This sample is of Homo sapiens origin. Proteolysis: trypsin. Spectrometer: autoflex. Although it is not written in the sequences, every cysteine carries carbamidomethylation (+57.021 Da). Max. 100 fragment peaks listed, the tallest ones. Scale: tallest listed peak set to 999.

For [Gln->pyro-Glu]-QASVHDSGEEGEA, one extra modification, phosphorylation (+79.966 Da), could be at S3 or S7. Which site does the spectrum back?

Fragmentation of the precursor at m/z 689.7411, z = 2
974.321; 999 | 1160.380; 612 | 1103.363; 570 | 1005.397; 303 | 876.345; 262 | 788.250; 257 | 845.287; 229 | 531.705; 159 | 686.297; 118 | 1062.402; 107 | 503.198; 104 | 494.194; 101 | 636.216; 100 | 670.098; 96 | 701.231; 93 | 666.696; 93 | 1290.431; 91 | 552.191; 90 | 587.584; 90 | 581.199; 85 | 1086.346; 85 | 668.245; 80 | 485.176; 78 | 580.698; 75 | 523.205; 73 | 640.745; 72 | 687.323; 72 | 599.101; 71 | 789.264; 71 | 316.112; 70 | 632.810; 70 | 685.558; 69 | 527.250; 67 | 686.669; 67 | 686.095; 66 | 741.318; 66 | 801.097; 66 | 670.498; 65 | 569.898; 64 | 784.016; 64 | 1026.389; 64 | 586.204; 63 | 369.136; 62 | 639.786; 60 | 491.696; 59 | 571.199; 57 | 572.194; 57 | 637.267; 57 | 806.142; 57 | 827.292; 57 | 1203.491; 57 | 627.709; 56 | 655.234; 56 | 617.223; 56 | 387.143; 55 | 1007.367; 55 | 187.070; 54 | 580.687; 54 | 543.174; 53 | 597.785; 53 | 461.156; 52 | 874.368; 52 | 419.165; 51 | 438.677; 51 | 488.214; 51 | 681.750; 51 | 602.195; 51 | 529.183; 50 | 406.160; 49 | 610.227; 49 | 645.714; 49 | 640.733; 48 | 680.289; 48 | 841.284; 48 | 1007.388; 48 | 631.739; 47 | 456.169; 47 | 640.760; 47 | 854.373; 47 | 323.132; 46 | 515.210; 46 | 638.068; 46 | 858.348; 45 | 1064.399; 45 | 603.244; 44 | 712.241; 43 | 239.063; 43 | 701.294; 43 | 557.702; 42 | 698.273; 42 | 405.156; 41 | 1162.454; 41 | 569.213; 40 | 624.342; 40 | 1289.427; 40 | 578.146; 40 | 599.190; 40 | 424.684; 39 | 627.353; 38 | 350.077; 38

y10++ at 515.210, b5 at 586.204 and b6 at 701.231 can be matched with the modification on S3, but not with it on S7. The residue carrying it is S3: [Gln->pyro-Glu]-QAS[Phospho]VHDSGEEGEA.

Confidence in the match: high, 99%
Peak identities: internal-GE = 187.07, internal-GEE = 316.11, b3 = 350.08, y4 = 405.16, b9-H3PO4++ = 438.68, b10-H3PO4++ = 503.20, y10++ = 515.21, b11-H3PO4++ = 531.71, b10-H2O++ = 543.17, b10++ = 552.19, b11-NH3++ = 572.19, b11++ = 580.70, b11++ isotope = 581.20, b5 = 586.20, b6-H3PO4 = 603.24, b12-H2O++ = 636.22, precursor-H3PO4++ = 640.76, b6 = 701.23, b7 = 788.25, b8 = 845.29, b9-H3PO4 = 876.35, b9 = 974.32, b10-H3PO4 = 1005.40, b11-H3PO4 = 1062.40, b10-NH3 = 1086.35, b10 = 1103.36, b11 = 1160.38, b12 = 1289.43